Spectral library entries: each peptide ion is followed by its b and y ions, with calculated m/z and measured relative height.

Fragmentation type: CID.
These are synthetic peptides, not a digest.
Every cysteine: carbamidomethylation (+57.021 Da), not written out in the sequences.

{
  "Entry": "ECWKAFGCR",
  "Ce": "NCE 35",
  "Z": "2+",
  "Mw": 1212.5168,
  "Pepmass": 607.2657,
  "peaks": [[290.081, 15, "b2"], [369.689, 8, "y6++"], [392.171, 46, "y3"], [462.729, 23, "y7++"], [476.160, 8, "b3"], [539.240, 100, "y4"], [542.744, 62, "y8++"], [610.277, 38, "y5"], [675.292, 15, "b5"], [738.372, 62, "y6"], [924.451, 54, "y7"]]
}

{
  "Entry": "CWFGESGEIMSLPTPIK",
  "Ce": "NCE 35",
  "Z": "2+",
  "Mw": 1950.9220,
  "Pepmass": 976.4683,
  "peaks": [[347.117, 26, "b2"], [357.250, 31, "y3"], [443.757, 2, "y8++"], [458.297, 8, "y4"], [494.186, 41, "b3"], [551.207, 8, "b4"], [555.350, 100, "y5"], [564.820, 1, "y10++"], [636.847, 3, "y12++"], [668.434, 46, "y6"], [680.250, 29, "b5"], [701.368, 4, "y13++"], [755.466, 78, "y7"], [767.282, 14, "b6"], [803.413, 16, "y15++"], [824.303, 9, "b7"], [886.507, 83, "y8"], [953.346, 27, "b8"], [999.591, 49, "y9"], [1066.430, 35, "b9"], [1128.633, 18, "y10"], [1185.655, 60, "y11"], [1197.470, 34, "b10"], [1272.687, 97, "y12"], [1284.502, 27, "b11"], [1397.586, 46, "b12"], [1401.729, 18, "y13"], [1458.751, 76, "y14"], [1494.639, 2, "b13"], [1595.687, 14, "b14"], [1605.819, 54, "y15"], [1805.824, 9, "b16"]]
}

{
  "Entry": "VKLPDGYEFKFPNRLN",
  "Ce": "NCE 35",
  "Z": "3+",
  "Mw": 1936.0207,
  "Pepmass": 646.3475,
  "peaks": [[228.171, 5, "b2"], [341.255, 7, "b3"], [380.709, 2, "y6++"], [444.756, 2, "y7++"], [516.289, 2, "y4"], [518.290, 6, "y8++"], [553.334, 5, "b5"], [582.812, 2, "y9++"], [589.316, 8, "b10++"], [610.356, 4, "b6"], [613.342, 18, "y5"], [662.850, 2, "b11++"], [692.854, 7, "y11++"], [750.367, 2, "y12++"], [760.410, 9, "y6"], [773.419, 2, "b7"], [798.894, 100, "y13++"], [846.449, 8, "b14++"], [855.436, 96, "y14++"], [888.505, 1, "y7"], [902.462, 7, "b8"], [919.483, 3, "y15++"], [1049.530, 2, "b9"]]
}

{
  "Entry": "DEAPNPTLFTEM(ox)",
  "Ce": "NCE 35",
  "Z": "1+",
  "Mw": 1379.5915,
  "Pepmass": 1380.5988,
  "peaks": [[396.144, 2, "y3"], [527.210, 2, "b5"], [543.212, 16, "y4"], [624.262, 2, "b6"], [656.296, 16, "y5"], [725.310, 15, "b7"], [757.344, 9, "y6"], [838.394, 87, "b8"], [854.396, 95, "y7"], [968.439, 75, "y8"], [985.463, 62, "b9"], [1065.492, 100, "y9"], [1086.510, 20, "b10"], [1136.529, 33, "y10"], [1215.553, 27, "b11"]]
}

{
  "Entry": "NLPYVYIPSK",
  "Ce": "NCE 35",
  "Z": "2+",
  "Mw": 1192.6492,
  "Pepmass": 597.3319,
  "peaks": [[228.134, 12, "b2"], [331.198, 5, "y3"], [444.282, 4, "y4"], [483.768, 100, "y8++"], [540.310, 1, "y9++"], [587.319, 3, "b5"], [607.345, 5, "y5"], [706.413, 2, "y6"], [750.382, 4, "b6"], [863.466, 6, "b7"], [869.477, 2, "y7"], [966.529, 86, "y8"]]
}

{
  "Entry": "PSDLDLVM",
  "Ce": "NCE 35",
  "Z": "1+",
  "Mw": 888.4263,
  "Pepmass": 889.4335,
  "peaks": [[300.119, 8, "b3"], [413.203, 15, "b4"], [528.230, 52, "b5"], [641.314, 46, "b6"], [740.383, 100, "b7"]]
}

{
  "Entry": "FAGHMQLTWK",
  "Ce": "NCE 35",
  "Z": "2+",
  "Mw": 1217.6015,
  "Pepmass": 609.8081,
  "peaks": [[219.113, 3, "b2"], [276.134, 2, "b3"], [333.192, 15, "y2"], [413.193, 14, "b4"], [434.240, 16, "y3"], [472.245, 40, "y7++"], [500.755, 100, "y8++"], [536.274, 38, "y9++"], [544.234, 15, "b5"], [547.324, 13, "y4"], [672.292, 9, "b6"], [675.382, 20, "y5"], [785.376, 16, "b7"], [806.423, 49, "y6"], [886.424, 16, "b8"], [943.482, 6, "y7"], [1000.503, 19, "y8"], [1071.540, 2, "y9"], [1072.503, 16, "b9"]]
}

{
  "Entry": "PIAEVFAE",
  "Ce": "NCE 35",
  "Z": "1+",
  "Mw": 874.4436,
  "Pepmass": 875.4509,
  "peaks": [[282.181, 5, "b3"], [366.166, 2, "y3"], [411.224, 24, "b4"], [465.234, 2, "y4"], [510.292, 46, "b5"], [594.277, 3, "y5"], [657.361, 77, "b6"], [665.314, 6, "y6"], [728.398, 100, "b7"]]
}

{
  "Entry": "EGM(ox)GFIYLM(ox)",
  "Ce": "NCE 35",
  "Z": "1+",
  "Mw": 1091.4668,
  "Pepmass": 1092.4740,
  "peaks": [[442.201, 20, "y3"], [538.197, 4, "b5"], [555.285, 20, "y4"], [651.281, 22, "b6"], [702.353, 3, "y5"], [759.375, 12, "y6"], [814.344, 43, "b7"], [906.410, 9, "y7"], [927.428, 100, "b8"], [963.431, 1, "y8"]]
}